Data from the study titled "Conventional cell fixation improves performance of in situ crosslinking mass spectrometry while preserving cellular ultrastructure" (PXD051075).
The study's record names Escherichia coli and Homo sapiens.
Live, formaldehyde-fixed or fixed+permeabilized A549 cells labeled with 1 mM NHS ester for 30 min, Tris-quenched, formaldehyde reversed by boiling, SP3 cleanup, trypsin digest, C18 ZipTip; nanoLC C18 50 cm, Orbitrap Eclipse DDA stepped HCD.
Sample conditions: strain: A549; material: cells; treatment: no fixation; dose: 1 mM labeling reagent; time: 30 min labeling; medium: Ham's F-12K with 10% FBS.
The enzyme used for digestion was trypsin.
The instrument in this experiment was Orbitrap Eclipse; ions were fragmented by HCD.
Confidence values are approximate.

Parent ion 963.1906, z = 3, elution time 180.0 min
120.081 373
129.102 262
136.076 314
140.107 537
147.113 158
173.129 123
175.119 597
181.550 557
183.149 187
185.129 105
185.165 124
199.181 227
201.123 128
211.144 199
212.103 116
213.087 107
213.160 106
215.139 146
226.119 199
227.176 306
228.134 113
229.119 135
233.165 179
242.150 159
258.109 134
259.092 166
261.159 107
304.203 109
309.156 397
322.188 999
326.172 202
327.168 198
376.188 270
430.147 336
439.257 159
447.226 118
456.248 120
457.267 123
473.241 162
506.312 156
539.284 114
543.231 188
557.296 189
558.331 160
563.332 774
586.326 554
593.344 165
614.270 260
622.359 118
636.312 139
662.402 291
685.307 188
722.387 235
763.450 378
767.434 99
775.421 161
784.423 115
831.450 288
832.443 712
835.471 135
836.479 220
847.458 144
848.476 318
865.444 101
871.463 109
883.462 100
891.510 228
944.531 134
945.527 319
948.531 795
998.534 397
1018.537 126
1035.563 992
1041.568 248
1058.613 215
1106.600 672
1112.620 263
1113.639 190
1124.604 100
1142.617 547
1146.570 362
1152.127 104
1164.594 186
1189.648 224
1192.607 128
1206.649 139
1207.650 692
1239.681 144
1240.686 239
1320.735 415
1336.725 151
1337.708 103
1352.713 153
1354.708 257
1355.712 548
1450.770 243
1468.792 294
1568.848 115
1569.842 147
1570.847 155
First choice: FLDPLPTSGITPGATVLTASGQTVGK[Propionyl]FR (0.90)
PTMs: propionylation on K26 | Chemical formula: C131H211N33O40 | Share of listed intensity explained: 51% | Bond coverage: 20 of 27 | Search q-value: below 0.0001 | Protein: Iron-sulfur cluster assembly factor IBA57, mitochondrial (IBA57, Q5T440) | Taxon: Homo sapiens | Stretches of unproven order: F1-L2, P6-T7, G9-I10, P12-V16
What each peak is: y1 175.12, y2 322.19, y3 506.31, y4 563.33, y5 662.40, y6 763.45, y7 891.51, y8 948.53, y9 1035.56, y10 1106.60, y11 1207.65, y12 1320.74, b2 261.16, b3 376.19, b4 473.24, b5 586.33, b7 784.42, b8 871.46, b10 1041.57, b11 1142.62, y9-NH3 1018.54, y11-H2O 1189.65, b11-H2O 1124.60, b15-H2O 1450.77, a2 233.17, a5 558.33, TV-CO internal 173.13, PL-CO internal 183.15, VL-CO internal 185.17, TV internal 201.12, PL internal 211.14, DP internal 213.09, VL internal 213.16, IT internal 215.14, PGA internal 226.12, LD internal 229.12, GK[Propionyl] internal 242.15, LDP internal 326.17, TPGA internal 327.17, LDPL internal 439.26, PTSGI internal 456.25, PTSGIT internal 557.30, imm(F) 120.08